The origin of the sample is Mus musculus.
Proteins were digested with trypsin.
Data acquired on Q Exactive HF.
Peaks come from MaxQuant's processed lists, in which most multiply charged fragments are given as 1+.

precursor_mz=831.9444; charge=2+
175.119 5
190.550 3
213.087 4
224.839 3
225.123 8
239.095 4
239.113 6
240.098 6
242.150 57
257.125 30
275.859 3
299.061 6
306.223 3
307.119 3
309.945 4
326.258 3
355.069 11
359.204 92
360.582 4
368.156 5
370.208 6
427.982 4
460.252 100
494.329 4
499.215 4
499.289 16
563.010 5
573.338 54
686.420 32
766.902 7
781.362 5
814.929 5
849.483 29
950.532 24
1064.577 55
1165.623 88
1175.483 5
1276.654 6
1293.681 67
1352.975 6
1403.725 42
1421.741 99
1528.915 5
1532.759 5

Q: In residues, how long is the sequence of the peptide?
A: Residues: 14.

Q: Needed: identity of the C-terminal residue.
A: R (arginine).

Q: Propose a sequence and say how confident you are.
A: IQQQTNTYIITPSR, 0.99

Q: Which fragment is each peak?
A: [(175.119, "y1"), (225.123, "b2-NH3"), (242.150, "b2"), (257.125, "int QQ"), (359.204, "y3"), (370.208, "b3"), (460.252, "y4"), (573.338, "y5"), (686.420, "y6"), (849.483, "y7"), (950.532, "y8"), (1064.577, "y9"), (1165.623, "y10"), (1276.654, "y11-NH3"), (1293.681, "y11"), (1403.725, "y12-H2O"), (1421.741, "y12"), (1532.759, "y13-NH3")]

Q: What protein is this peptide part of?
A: Mex3 RNA binding family member A (Mex3a, G3UYU0), residues 249 to 262.

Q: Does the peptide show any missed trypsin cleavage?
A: Count: 0.

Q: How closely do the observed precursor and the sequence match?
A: +0.3 ppm, based on a calculated m/z of 831.9441.

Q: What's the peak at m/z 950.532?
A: At m/z 950.532: y8, corresponding to the last 8 residues (TYIITPSR), charge 1+.